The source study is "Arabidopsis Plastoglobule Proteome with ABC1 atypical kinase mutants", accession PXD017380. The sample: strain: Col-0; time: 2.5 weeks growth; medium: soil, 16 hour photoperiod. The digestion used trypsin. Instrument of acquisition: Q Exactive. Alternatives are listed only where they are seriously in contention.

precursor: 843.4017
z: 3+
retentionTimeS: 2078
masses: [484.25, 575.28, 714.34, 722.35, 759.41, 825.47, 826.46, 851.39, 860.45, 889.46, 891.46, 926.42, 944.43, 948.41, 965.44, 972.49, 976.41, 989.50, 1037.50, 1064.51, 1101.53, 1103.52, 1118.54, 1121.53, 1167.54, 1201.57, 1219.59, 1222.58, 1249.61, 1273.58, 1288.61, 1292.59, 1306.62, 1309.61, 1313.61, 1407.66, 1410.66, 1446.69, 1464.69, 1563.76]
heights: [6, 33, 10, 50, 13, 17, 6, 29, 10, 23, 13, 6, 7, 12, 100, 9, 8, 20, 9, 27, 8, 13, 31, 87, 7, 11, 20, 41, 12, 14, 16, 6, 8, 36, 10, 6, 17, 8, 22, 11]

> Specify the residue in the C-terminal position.
Arginine (R).

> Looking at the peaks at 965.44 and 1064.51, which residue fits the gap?
The spacing of 99.07 matches valine (V), whose residue mass is 99.07.

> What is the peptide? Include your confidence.
* KFPGETVTEETSTGVNEFGVEDR 0.99

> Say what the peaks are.
y(5)+ 575.28 | y(6)+ 722.35 | b(7)+ 759.41 | y(7)+ 851.39 | b(8)+ 860.45 | y(17)-NH3++ 926.42 | y(8)-NH3+ 948.41 | y(8)+ 965.44 | b(9)+ 989.50 | y(9)+ 1064.51 | y(10)-H2O+ 1103.52 | b(10)+ 1118.54 | y(10)+ 1121.53 | b(11)-H2O+ 1201.57 | b(11)+ 1219.59 | y(11)+ 1222.58 | b(12)-H2O+ 1288.61 | y(12)-NH3+ 1292.59 | b(12)+ 1306.62 | y(12)+ 1309.61 | y(13)+ 1410.66 | b(14)-H2O+ 1446.69 | b(14)+ 1464.69 | b(15)+ 1563.76